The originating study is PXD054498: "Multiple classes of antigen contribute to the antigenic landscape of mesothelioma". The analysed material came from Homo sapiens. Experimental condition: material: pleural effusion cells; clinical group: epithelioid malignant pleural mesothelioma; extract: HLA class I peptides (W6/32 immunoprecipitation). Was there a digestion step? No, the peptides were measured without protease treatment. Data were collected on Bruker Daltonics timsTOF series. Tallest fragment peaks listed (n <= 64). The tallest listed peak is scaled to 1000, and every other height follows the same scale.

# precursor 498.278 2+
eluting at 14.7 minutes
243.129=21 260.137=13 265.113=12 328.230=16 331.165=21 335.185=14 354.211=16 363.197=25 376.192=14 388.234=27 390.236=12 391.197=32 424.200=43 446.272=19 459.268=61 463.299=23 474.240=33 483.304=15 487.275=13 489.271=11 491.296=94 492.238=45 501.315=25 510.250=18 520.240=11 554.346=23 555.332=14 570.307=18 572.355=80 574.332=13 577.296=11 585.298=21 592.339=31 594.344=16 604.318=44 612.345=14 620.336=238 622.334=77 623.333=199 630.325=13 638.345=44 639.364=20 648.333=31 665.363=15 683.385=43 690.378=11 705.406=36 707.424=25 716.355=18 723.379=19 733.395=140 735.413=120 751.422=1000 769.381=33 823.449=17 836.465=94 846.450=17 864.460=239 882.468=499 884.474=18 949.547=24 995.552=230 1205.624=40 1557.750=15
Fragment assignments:
m/z 424.200: y3
m/z 623.333: y5
m/z 751.422: y6
m/z 882.468: y7
m/z 501.315: b4
m/z 572.355: b5
m/z 735.413: b6
m/z 864.460: b7
m/z 243.129: y2-H2O
m/z 483.304: b4-H2O
m/z 554.346: b5-H2O
m/z 555.332: b5-NH3
m/z 846.450: b7-H2O
m/z 707.424: a6
m/z 836.465: a7
m/z 489.271: parent-H2O++
m/z 995.552: parent
m/z 260.137: int(MK)
m/z 328.230: int(KKA)
m/z 363.197: int(KAY)
m/z 388.234: int(MKK)
m/z 459.268: int(MKKA)
m/z 491.296: int(KKAY)
m/z 492.238: int(KAYE)
Peptide call: LMKKAYEL, 65%; alternatively IMKKAYEL, 35%
These differ only by I and L, which have the same mass.